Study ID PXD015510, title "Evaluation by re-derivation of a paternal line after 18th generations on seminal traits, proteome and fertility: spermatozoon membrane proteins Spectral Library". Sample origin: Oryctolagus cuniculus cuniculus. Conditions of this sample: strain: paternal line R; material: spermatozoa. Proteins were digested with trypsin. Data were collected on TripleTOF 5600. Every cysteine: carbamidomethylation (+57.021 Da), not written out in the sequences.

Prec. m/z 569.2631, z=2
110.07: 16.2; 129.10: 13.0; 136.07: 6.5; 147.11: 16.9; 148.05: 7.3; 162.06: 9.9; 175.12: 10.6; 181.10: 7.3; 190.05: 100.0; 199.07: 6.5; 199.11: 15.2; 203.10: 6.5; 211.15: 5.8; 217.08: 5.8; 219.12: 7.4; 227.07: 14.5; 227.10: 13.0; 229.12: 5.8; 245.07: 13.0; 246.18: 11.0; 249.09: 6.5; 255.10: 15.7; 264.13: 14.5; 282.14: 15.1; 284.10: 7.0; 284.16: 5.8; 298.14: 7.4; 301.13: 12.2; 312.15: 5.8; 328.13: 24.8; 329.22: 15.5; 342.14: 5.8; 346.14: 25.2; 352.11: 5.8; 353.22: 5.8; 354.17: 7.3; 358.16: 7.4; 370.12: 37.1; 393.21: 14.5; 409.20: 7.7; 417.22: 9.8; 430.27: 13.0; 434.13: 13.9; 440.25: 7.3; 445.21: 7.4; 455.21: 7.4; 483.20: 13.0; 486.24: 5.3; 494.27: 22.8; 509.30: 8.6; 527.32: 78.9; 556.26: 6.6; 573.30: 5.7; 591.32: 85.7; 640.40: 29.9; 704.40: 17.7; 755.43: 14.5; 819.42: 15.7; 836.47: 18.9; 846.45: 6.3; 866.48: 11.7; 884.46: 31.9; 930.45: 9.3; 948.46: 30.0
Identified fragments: 147.11: y1 +K, 246.18: y2 +V, 393.21: y3 +M[+15.9949], 494.27: y4 +T, 591.32: y5 +P, 704.40: y6 +L, 819.42: y7 +D, 948.46: y8 +E, 190.05: b1 +[+42.0106]-M[+15.9949], 434.13: b3 +ED, 329.22: y3-CH4SO, 430.27: y4-CH4SO, 527.32: y5-CH4SO, 573.30: y5-H2O, 640.40: y6-CH4SO, 755.43: y7-CH4SO, 930.45: y8-H2O, 255.10: b2-CH4SO, 370.12: b3-CH4SO, 483.20: b4-CH4SO, 162.06: a1, 346.14: internal PTM[+15.9949], 445.21: internal PTM[+15.9949]V, 455.21: internal EDLP
Ranked matches:
* [+42.0106]-M[+15.9949]EDLPTM[+15.9949]VK | 99%
Elemental formula: C47H80N10O18S2 | Share of listed intensity explained: 60% | From protein: Urea transporter (SLC14A1, G1SRM9) | Observed mass: 1136.512 Da | Order not shown by the fragments: none